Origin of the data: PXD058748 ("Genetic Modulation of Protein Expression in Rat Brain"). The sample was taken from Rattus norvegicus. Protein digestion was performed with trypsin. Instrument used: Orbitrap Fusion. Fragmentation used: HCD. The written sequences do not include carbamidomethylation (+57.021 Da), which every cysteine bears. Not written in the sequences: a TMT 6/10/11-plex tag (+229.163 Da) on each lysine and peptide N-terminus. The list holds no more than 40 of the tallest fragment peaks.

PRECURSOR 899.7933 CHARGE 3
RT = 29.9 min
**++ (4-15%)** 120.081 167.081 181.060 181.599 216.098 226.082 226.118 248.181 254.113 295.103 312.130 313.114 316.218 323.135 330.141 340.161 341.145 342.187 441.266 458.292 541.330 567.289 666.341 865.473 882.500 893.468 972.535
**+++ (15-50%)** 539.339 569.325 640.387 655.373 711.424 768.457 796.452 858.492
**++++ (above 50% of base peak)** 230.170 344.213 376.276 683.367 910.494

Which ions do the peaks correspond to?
{"y1": 376.276, "y2": 539.339, "y3": 640.387, "y4": 711.424, "y5": 858.492, "y6": 972.535, "b1": 344.213, "b2": 441.266, "b3": 569.325, "b4": 683.367, "b5": 796.452, "b6": 910.494, "b4-NH3": 666.341, "b6-NH3": 893.468, "a1": 316.218, "a3": 541.330, "a4": 655.373, "a5": 768.457, "a6": 882.500, "int. SQ": 216.098, "int. PQ": 226.118, "int. SQN-H2O": 312.130, "int. SQN": 330.141, "int. PQN": 340.161, "int. PQNIN": 567.289, "imm F": 120.081, "whole tag": 230.170}

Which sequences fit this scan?
NPQNINPSSSQNSQNFATYK
Estimated confidence: 0.99

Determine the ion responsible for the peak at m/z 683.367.
The identity of the m/z 683.367 peak is b4: the first 4 residues (NPQN), charge 1+.

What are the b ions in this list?
b1, b2, b3, b4, b5 and b6.

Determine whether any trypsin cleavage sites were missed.
No missed sites.